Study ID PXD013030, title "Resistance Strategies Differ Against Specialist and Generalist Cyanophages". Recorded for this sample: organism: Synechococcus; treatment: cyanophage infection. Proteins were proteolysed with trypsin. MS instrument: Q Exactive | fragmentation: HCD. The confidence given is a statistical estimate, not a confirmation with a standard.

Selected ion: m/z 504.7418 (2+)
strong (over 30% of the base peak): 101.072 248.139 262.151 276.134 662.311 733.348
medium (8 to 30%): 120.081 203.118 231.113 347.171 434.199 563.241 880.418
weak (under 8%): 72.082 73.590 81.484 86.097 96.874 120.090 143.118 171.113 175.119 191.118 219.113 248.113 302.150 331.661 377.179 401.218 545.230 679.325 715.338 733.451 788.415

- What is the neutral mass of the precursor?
  The calculation (m/z − 1.00728) × 2 returns 1007.469 Da.

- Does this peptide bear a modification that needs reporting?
  Modified: yes (carbamidomethylation on the N-terminus).

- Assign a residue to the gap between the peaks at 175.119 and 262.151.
  It works out to 87.032, which fits serine (S) (residue mass 87.032).

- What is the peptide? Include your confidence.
  (+57.02)-AFAVEGDSR
Certainty: high

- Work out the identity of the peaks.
  y1	175.119
y2	262.151
y3	377.179
y4	434.199
y5	563.241
y6	662.311
y6++	331.661
y7	733.348
y8	880.418
b2	276.134
b3	347.171
y5-H2O	545.230
y7-H2O	715.338
a1	101.072
a2	248.139
int AV-CO	143.118
int AV	171.113
int FA-CO	191.118
int FA	219.113
imm(V)	72.082
imm(F)	120.081